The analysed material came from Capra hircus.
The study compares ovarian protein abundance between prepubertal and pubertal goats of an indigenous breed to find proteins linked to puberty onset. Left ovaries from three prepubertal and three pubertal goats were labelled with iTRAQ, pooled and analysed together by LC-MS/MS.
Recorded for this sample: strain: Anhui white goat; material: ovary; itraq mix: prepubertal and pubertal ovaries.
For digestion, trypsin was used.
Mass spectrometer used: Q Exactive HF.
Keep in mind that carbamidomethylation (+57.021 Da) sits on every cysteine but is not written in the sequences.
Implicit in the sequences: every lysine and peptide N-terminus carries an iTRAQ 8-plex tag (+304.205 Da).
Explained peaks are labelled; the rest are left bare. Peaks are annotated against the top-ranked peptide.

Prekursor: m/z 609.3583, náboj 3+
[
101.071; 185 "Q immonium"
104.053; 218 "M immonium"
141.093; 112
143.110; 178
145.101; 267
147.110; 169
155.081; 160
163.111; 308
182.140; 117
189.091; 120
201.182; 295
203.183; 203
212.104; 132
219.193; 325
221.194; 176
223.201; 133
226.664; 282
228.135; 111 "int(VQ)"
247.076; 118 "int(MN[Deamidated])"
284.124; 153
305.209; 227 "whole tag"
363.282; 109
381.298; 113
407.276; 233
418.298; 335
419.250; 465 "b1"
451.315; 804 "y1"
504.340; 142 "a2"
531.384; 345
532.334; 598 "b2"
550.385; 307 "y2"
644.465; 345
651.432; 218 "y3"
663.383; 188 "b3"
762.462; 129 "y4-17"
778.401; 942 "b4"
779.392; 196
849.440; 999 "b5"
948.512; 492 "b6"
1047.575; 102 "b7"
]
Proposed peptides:
1. NLMN[Deamidated]AVVQTVK | 0.99
Modifications: deamidation on N4
Formula: C66[13C]14H140N20[15N]2O23S
Explained intensity: 57%
Bonds covered: 10 of 10
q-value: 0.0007
Observed mass: 1825.053 Da